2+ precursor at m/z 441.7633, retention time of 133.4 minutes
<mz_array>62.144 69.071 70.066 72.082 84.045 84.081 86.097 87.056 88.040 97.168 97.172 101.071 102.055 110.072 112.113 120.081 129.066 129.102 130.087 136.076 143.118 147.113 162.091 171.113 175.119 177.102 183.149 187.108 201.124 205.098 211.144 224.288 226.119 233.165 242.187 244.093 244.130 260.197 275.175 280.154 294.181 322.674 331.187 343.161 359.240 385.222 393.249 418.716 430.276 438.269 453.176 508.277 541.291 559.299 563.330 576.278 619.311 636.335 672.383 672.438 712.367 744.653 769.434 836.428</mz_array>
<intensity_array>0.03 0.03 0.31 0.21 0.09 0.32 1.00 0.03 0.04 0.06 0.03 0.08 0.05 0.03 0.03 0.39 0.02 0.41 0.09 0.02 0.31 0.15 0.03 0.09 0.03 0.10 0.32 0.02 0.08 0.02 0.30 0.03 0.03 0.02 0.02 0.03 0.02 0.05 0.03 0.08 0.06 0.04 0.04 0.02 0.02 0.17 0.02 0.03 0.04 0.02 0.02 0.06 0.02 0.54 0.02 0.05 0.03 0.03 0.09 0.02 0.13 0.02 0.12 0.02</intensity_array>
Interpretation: IPLPTWR
Conf.: likely
Neutral mass: 881.512 Da
Fragment matches: 70.066: imm. P, 86.097: imm. L/I, 175.119: y1, 183.149: a2, 211.144: b2, 280.154: y4²⁺, 385.222: y6²⁺, 541.291: y4-H2O, 559.299: y4, 672.383: y5, 769.434: y6

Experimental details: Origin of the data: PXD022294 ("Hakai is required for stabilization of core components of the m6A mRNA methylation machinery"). Taxonomy: Drosophila melanogaster. Recorded for this sample: strain: S2R+; material: cells; genotype: control knockdown (lacZ dsRNA). Proteolysis: trypsin. Instrument and fragmentation method: Q Exactive Plus, HCD.